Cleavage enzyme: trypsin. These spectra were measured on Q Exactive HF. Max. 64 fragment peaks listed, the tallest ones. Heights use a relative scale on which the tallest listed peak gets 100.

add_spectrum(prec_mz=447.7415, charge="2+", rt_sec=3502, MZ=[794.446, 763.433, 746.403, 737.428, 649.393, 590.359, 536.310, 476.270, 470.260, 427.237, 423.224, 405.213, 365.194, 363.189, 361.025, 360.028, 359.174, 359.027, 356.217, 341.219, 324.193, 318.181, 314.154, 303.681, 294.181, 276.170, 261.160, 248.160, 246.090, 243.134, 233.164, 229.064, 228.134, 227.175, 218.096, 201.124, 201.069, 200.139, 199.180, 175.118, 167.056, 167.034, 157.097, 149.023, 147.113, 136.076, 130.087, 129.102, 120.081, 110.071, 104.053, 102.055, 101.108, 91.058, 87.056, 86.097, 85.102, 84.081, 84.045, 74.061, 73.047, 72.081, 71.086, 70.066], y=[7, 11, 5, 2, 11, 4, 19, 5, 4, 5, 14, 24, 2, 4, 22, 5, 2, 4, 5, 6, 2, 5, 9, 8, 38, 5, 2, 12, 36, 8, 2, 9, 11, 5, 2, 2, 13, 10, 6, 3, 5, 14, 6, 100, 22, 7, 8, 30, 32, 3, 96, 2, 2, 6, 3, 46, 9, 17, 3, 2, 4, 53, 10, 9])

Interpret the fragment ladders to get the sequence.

The precursor at m/z 447.7415, charge 2+, has a neutral mass of 893.468 Da.

The y series goes from the C-terminus, and its starting value is water plus a proton (19.018):
y1 147.113: +128.095 = K
y2 294.181: +147.068 = F
y3 423.224: +129.043 = E
y4 536.310: +113.086 = L/I
y5 649.393: +113.083 = L/I
y6 763.433: +114.040 = N
Going from the last y ion to the whole peptide (MH+): 131.04 = M

b series, N-terminal end first, starting from the mass of a proton (1.007):
b2 246.090: +245.083 = a gap that could be M + N
b3 359.174: +113.084 = L/I

The match is the peptide MNIIEFK. Its calculated mass is 893.468 Da. The masses do not tell L from I, so that choice is not read from the ladders.

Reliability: 99%
Peak labels: 84.045 is imm E-H2O, 84.081 is imm K-NH3, 86.097 is imm L/I, 87.056 is imm N, 101.108 is imm K, 102.055 is imm E, 104.053 is imm M, 120.081 is imm F, 129.102 is y1-H2O, 130.087 is y1-NH3, 147.113 is y1, 199.180 is internal-II-CO, 200.139 is internal-NI-CO, 218.096 is a2, 227.175 is internal-II, 228.134 is internal-NI, 229.064 is b2-NH3, 243.134 is internal-IE, 246.090 is b2, 276.170 is y2-H2O, 294.181 is y2, 341.219 is internal-NII, 356.217 is internal-IIE, 359.174 is b3, 405.213 is y3-H2O, 423.224 is y3, 470.260 is internal-NIIE, 536.310 is y4, 649.393 is y5, 746.403 is y6-NH3, 763.433 is y6